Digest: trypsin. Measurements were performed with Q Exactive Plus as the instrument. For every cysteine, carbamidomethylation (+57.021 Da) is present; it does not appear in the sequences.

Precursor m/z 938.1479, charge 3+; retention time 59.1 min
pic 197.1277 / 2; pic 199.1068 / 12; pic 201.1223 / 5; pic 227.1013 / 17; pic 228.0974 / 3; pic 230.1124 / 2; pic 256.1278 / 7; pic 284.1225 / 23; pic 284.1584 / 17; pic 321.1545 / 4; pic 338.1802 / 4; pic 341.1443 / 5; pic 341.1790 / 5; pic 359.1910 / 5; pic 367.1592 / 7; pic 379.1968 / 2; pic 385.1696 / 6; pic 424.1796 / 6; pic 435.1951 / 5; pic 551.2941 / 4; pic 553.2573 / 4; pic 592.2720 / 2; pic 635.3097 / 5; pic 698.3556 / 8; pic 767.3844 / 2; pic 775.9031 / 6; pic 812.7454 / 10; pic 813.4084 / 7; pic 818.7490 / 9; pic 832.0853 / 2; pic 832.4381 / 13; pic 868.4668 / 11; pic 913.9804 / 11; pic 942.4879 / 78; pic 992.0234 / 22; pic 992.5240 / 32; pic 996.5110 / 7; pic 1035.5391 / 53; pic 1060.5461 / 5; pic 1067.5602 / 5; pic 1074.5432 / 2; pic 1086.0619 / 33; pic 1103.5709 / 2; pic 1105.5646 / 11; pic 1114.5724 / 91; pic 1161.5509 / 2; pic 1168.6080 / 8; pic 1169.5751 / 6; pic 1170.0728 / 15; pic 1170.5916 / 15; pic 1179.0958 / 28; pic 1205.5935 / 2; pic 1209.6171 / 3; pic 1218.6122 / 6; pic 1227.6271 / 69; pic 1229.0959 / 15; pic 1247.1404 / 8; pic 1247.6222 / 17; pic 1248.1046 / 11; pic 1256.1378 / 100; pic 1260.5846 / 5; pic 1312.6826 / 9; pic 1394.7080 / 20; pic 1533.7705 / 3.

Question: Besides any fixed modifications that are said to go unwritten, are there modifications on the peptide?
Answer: Nope.

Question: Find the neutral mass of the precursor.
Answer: By the relation M = (m/z − 1.00728) × 3, M is 2811.422 Da.

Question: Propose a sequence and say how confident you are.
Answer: TSIGPEGTSVGYLRPETAQGLFVNYR
Chance of being right: 99%

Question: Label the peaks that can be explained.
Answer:
PE-28 internal	199.1068
SI internal	201.1223
PE internal	227.1013
GPE internal	284.1225
b3-18	284.1584
y2-17	321.1545
y2	338.1802
GPEG internal	341.1443
b4-18	341.1790
b4	359.1910
PEGT internal	385.1696
y3-17	435.1951
y4	551.2941
y5	698.3556
y13-17^2	767.3844
y13^2	775.9031
y14^2	832.4381
y7	868.4668
y15^2	913.9804
y16^2	942.4879
y17^2	992.0234
y17^2 iso1	992.5240
y8	996.5110
y18^2	1035.5391
y9	1067.5602
y19^2	1086.0619
y20-18^2	1105.5646
y20^2	1114.5724
y10	1168.6080
y21-18^2	1170.0728
y21-17^2	1170.5916
y21^2	1179.0958
y22-18^2	1218.6122
y22^2	1227.6271
y23-18^2	1247.1404
y23-17^2	1247.6222
y23^2	1256.1378
y24^2	1312.6826
y12	1394.7080
y13-17	1533.7705

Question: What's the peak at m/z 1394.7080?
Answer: The ion y12 accounts for m/z 1394.7080: the last 12 residues (PETAQGLFVNYR), charge 1+.

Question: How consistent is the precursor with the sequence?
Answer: The error is +1.0 ppm relative to the theoretical m/z of 938.1470.